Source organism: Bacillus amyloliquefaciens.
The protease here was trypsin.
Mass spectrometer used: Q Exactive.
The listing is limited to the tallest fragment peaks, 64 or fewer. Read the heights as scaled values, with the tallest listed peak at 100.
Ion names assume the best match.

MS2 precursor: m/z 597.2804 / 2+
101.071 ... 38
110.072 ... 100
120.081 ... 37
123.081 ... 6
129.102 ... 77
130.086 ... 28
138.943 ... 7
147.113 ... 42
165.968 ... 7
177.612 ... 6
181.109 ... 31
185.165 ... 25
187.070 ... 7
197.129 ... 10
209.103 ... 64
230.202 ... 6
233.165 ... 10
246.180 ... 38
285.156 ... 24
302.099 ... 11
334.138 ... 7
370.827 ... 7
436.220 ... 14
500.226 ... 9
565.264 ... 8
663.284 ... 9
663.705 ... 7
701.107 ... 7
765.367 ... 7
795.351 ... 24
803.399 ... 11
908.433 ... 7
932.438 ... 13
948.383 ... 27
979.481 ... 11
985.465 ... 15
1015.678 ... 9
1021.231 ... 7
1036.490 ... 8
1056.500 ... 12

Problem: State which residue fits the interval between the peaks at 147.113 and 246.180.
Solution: A gap of 99.067 fits valine (V), residue mass 99.068.

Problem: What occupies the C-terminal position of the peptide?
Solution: Lysine (K).

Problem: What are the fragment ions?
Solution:
147.11  y1
246.18  y2
985.47  y9
1056.50  y10
209.10  b2
500.23  b5
948.38  b9
129.10  y1-18
130.09  y1-17
181.11  a2
187.07  DA internal
302.10  DAD internal
334.14  AFD internal
110.07  imm H
120.08  imm F

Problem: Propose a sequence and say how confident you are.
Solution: HAGYAFDADVK - near certain, 99%

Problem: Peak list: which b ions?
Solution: b2, b5 and b9.

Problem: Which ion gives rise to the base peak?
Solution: That's imm H at m/z 110.072, in other words the immonium ion of histidine.

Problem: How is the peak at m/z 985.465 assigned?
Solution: The m/z 985.465 peak is y9, meaning the last 9 residues (GYAFDADVK), charge 1+.

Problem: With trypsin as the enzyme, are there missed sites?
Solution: Missed sites: 0.